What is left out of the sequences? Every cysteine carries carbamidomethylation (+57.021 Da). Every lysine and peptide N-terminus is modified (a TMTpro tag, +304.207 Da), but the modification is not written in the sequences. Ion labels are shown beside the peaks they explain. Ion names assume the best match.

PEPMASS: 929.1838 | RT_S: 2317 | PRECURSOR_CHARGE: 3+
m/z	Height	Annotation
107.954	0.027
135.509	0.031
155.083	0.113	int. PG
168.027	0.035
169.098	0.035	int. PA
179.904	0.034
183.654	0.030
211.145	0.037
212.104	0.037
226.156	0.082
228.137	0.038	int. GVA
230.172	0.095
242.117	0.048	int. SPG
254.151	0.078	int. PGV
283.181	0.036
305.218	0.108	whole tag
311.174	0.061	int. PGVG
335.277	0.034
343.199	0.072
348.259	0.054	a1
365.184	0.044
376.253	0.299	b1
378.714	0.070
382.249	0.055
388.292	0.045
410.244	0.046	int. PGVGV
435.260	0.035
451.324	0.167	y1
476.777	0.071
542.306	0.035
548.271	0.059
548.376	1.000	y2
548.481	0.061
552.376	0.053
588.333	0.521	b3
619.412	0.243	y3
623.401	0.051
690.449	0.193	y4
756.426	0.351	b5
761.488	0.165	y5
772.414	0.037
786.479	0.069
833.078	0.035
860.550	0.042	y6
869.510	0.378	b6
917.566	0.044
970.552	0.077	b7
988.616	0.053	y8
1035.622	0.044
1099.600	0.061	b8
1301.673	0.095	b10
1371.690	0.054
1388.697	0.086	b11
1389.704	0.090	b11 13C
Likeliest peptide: APDPAITESDSPGVGVAGVAAAPK 0.99
Error: +5.1 ppm
Matched intensity: 76%
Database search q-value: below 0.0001
Source protein: Tyrosine-protein kinase ABL2 (Abl2, Q4JIM5)
Position in protein: 866-889
Neutral mass: 2784.530 Da
Order not shown by the fragments: P2-D3, P4-A5, S9-D10, P12-V16, A17-G18

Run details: Sample species: Mus musculus. Proteolysis was carried out with trypsin. Spectra were acquired on Orbitrap Fusion Lumos.